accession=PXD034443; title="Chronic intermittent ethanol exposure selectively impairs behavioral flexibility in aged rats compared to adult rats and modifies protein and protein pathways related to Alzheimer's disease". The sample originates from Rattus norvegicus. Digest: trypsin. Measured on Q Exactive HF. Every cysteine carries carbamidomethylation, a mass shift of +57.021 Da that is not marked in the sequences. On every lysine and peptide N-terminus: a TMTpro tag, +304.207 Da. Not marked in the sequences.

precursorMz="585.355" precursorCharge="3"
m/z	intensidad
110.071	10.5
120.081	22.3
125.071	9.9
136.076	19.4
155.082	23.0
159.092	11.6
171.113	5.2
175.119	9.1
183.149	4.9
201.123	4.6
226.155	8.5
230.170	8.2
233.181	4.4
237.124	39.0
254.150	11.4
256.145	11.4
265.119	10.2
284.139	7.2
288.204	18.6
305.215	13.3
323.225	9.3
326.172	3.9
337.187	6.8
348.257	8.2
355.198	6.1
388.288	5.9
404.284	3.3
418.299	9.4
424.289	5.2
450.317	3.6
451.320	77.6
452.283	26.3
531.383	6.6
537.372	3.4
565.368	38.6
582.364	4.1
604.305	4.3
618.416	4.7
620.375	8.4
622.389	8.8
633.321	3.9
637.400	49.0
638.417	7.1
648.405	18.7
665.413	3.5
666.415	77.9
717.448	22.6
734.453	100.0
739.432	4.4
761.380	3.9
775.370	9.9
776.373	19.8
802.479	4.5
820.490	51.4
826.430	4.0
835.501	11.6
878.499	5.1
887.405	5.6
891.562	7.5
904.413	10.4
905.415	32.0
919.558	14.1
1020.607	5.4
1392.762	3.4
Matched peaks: [(451.32, "y1"), (637.40, "y2"), (734.45, "y3"), (835.50, "y4"), (452.28, "b1"), (565.37, "b2"), (666.42, "b3"), (820.49, "b5"), (919.56, "b6"), (1020.61, "b7"), (620.38, "y2-NH3"), (648.41, "b3-H2O"), (802.48, "b5-H2O"), (424.29, "a1"), (537.37, "a2"), (638.42, "a3"), (891.56, "a6"), (155.08, "internal PG"), (201.12, "internal VT"), (254.15, "internal PGV"), (256.15, "internal PW-CO"), (284.14, "internal PW"), (355.20, "internal TPGV"), (120.08, "imm. F"), (159.09, "imm. W"), (305.22, "intact tag")]
Proposed peptide: FLTPGVTPWK
P(correct): 99%
PTMs: only the fixed ones | Share of listed intensity explained: 63% | Bonds covered: 8 of 9 | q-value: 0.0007